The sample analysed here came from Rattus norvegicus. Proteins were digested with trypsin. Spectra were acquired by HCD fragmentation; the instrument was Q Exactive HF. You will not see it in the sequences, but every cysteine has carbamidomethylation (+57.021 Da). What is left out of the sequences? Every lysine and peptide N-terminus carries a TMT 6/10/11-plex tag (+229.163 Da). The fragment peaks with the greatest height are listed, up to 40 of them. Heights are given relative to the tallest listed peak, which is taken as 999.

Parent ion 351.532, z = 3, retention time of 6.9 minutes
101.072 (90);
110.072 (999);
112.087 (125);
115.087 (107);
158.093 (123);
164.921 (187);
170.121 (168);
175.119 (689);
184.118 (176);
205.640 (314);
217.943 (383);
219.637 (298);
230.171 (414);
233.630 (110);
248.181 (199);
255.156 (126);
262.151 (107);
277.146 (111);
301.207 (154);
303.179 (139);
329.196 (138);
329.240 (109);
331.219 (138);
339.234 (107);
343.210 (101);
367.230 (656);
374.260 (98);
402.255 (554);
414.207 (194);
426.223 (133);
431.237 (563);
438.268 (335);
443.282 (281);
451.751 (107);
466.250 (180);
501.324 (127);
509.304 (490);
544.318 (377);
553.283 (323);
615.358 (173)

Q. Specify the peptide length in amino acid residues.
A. A total of 7 residues.

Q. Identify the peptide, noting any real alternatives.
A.
1. VNPSNHR (highly likely, 85%)

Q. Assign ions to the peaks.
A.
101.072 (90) unassigned;
110.072 (999) immonium H;
112.087 (125) immonium R-NH3;
115.087 (107) unassigned;
158.093 (123) y1-NH3;
164.921 (187) unassigned;
170.121 (168) unassigned;
175.119 (689) y1;
184.118 (176) unassigned;
205.640 (314) unassigned;
217.943 (383) unassigned;
219.637 (298) unassigned;
230.171 (414) cleaved tag;
233.630 (110) unassigned;
248.181 (199) unassigned;
255.156 (126) unassigned;
262.151 (107) unassigned;
277.146 (111) unassigned;
301.207 (154) unassigned;
303.179 (139) unassigned;
329.196 (138) unassigned;
329.240 (109) b1;
331.219 (138) unassigned;
339.234 (107) unassigned;
343.210 (101) unassigned;
367.230 (656) unassigned;
374.260 (98) unassigned;
402.255 (554) unassigned;
414.207 (194) unassigned;
426.223 (133) y3;
431.237 (563) unassigned;
438.268 (335) unassigned;
443.282 (281) b2;
451.751 (107) unassigned;
466.250 (180) unassigned;
501.324 (127) unassigned;
509.304 (490) unassigned;
544.318 (377) unassigned;
553.283 (323) unassigned;
615.358 (173) unassigned
Likely co-fragmented peptide: HAAIQQR, 3+, precursor 351.54. Ions: y2 303.179, y3 431.237, b2 438.268, b3 509.304, y4 544.318, y5 615.358